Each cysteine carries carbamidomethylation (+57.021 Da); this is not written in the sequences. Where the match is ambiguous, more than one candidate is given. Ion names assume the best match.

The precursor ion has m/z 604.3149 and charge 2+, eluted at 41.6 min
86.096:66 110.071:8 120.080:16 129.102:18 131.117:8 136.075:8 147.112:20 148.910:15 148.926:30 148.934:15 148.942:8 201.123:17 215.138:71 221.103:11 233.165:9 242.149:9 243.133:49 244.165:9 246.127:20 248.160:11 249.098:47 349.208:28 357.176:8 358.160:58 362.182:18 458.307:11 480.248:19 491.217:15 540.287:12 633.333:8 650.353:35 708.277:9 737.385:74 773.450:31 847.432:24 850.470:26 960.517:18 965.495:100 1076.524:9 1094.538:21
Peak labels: 147.112 [y1 +K], 248.160 [y2 +T], 349.208 [y3 +T], 480.248 [y4 +M], 650.353 [y6 +GL], 737.385 [y7 +S], 850.470 [y8 +L], 965.495 [y9 +D], 1094.538 [y10 +Q[Deamidated]], 243.133 [b2 +LQ[Deamidated]], 358.160 [b3 +D], 129.102 [y1-H2O], 633.333 [y6-NH3], 1076.524 [y10-H2O], 215.138 [a2], 201.123 [internal LS], 86.096 [immonium L/I]
Candidate: LQ[Deamidated]DLSGLMTTK - confident, 99%
PTMs: deamidation on Q2
Molecular formula: C51H90N12O19S
Calculated mass: 1206.6166 Da
Explained intensity: 64%
Neutral mass: 1206.615 Da

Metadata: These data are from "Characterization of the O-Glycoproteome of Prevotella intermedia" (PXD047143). The biological source of the sample is Prevotella intermedia ATCC 25611 = DSM 20706. Sample conditions: strain: ATCC 25611. Proteolysis: trypsin. The spectra were recorded on Orbitrap Fusion Lumos.